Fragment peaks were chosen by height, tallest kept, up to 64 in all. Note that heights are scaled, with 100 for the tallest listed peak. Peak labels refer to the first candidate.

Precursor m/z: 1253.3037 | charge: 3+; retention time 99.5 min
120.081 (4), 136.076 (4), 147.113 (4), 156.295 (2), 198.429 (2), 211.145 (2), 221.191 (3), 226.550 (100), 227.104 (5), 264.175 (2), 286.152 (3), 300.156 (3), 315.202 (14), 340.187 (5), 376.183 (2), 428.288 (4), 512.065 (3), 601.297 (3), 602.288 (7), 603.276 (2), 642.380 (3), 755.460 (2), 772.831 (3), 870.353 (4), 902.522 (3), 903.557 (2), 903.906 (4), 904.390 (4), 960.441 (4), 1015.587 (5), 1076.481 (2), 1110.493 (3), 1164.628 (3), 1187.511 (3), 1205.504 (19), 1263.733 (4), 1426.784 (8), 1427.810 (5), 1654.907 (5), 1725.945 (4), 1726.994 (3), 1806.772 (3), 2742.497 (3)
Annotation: {"147.113": "y1", "315.202": "y3", "428.288": "y4", "642.380": "y6", "755.460": "y7", "902.522": "y8", "1263.733": "y11", "1426.784": "y12", "1654.907": "y14", "1725.945": "y15", "286.152": "b2", "870.353": "b8", "1205.504": "b11", "1806.772": "b16", "903.906": "b16^2+", "960.441": "b17^2+", "1187.511": "b11-18", "300.156": "LAD internal", "340.187": "PEL internal", "120.081": "imm. F", "136.076": "imm. Y"}
Candidate: ERPDAEGDYTAPELFDILADIYTFLFLDVLPAK [fairly high]
Mods: none; Precursor error: +2.1 ppm; Matched intensity: 39%; Backbone bonds with an ion: 15 of 32; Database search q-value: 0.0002; Protein match: Linoleate diol synthase (FOMPIDRAFT_99109, S8FQU7); Residues: 761-793; Observed mass: 3756.889 Da; Residues whose order the peaks leave open: E1-R2, P3-D8, Y9-A11, P12-D16, D20-I21, T23-L25, D28-V29, P31-A32

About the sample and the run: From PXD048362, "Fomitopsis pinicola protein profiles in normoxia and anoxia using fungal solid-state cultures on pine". Sample origin: Fomitopsis pinicola. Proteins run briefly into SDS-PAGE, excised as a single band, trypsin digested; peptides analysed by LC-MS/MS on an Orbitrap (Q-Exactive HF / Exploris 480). Proteins were cut into peptides with trypsin. Measurements were performed with Orbitrap Exploris 480 as the instrument.